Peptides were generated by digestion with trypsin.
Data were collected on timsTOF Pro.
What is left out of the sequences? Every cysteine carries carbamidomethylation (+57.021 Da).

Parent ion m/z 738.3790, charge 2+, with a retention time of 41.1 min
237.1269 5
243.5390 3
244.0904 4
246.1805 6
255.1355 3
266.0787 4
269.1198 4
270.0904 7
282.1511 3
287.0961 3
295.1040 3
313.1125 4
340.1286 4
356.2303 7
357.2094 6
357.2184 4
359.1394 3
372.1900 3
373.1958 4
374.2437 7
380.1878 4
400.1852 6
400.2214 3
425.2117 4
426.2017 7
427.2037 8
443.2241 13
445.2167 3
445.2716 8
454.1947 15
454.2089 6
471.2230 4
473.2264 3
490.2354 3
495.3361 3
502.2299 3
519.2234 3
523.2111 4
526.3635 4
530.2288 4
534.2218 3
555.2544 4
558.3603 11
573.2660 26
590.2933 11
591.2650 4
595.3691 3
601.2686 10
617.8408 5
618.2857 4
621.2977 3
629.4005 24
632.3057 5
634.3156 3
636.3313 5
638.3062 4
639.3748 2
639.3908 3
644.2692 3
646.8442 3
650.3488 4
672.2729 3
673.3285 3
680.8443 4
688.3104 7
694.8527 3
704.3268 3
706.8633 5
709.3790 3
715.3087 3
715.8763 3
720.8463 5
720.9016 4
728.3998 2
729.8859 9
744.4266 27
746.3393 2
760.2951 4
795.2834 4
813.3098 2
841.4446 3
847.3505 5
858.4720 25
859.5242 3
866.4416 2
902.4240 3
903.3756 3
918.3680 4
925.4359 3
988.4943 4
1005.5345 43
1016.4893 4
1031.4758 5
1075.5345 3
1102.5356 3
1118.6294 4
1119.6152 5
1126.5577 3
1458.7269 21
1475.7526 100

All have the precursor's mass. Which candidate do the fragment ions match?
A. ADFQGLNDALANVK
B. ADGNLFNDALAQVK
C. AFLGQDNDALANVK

B, sequence ADGNLFNDALAQVK. The counts of b and y ions that match are 4 for A, 15 for B and 3 for C.

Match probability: 99%
Fragment annotation:
mz,ion
244.0904,b3
246.1805,y2
287.0961,int DGN
340.1286,b4-H2O
356.2303,y3-H2O
357.2094,y3-NH3
374.2437,y3
400.1852,int DGNL
443.2241,a5
445.2716,y4
454.1947,b5-NH3
471.2230,b5
558.3603,y5
590.2933,a6
601.2686,b6-NH3
618.2857,b6
629.4005,y6
636.3313,y12-H2O++
715.3087,b7-NH3
744.4266,y7
841.4446,y8-NH3
847.3505,b8
858.4720,y8
988.4943,y9-NH3
1005.5345,y9
1031.4758,b10
1102.5356,b11
1118.6294,y10
1475.7526,precursor